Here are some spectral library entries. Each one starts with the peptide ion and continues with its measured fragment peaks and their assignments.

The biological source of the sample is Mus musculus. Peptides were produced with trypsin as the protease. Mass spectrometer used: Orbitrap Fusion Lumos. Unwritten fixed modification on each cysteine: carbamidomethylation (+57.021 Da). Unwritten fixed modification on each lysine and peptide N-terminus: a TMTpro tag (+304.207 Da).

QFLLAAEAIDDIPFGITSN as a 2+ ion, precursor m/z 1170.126
110.0710	9	?
120.0805	32	imm. F
136.0754	17	?
138.0547	15	?
175.1187	11	?
185.0918	9	?
197.1283	9	internal IT-H2O
201.0867	9	internal AE
204.0863	8	?
211.1436	9	internal IP
215.1387	8	internal IT
217.1333	36	internal PF-CO
230.1699	27	?
245.1282	32	internal PF
298.1718	9	?
302.1497	75	internal PFG
305.2143	23	cleaved tag
347.2162	10	?
359.1187	8	?
362.2358	9	?
387.2388	28	?
415.2338	16	internal IPFG
433.2729	35	b1
451.3195	57	?
475.3200	17	?
550.3884	17	?
580.3414	39	b2
638.3838	20	?
665.4303	12	a3
693.4251	83	b3
695.4041	27	?
735.3667	8	y7
780.4947	11	?
806.5090	100	b4
808.4878	30	?
877.5464	85	b5
948.5822	25	b6
1077.6255	33	b7
1148.6628	20	b8
1166.6010	34	?
Reliability: 0.99